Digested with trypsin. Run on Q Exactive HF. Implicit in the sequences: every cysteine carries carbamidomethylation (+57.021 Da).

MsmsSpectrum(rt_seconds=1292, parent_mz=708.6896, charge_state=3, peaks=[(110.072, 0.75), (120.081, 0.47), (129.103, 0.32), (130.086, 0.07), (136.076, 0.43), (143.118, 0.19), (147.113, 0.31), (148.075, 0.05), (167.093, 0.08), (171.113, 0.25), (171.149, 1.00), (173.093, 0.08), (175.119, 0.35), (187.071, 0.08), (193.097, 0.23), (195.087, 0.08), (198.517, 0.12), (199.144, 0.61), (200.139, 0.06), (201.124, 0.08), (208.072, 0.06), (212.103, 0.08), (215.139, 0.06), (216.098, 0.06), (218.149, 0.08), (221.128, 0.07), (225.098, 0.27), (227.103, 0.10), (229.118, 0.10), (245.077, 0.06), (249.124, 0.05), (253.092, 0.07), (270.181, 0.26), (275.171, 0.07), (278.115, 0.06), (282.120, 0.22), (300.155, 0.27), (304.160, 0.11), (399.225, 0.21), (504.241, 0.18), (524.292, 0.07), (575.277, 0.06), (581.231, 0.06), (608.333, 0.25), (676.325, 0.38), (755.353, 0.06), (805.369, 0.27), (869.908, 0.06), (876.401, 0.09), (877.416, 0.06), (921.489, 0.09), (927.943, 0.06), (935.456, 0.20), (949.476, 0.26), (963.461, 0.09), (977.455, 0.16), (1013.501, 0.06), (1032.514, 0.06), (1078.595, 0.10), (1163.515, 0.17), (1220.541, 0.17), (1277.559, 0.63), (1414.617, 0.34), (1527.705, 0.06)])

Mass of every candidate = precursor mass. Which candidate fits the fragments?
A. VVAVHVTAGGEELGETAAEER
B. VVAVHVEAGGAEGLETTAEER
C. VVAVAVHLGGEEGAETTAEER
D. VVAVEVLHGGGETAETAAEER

Best fit: D

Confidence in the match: 99%
Fragment annotation:
- a2+, 171.149
- immonium H, 110.072
- y13+, 1277.559
- b2+, 199.144
- y6+, 676.325
- y1+, 175.119
- y14+, 1414.617
- y7+, 805.369
- int AVE, 300.155
- b3+, 270.181
- int VA, 171.113
- int VAVE, 399.225
- int VA-CO, 143.118
- y4+, 504.241
- y12+, 1220.541
- y11+, 1163.515
- y9+, 977.455
- y2+, 304.160
- int VE, 229.118
- y8+, 876.401
- y19++, 963.461
- int HG-CO, 167.093
- int VE-CO, 201.124
- int HG, 195.087
- int TA, 173.093
- int GE, 187.071
- y18++, 927.943
- y15-H2O++, 755.353
- y15+, 1527.705
- y5+, 575.277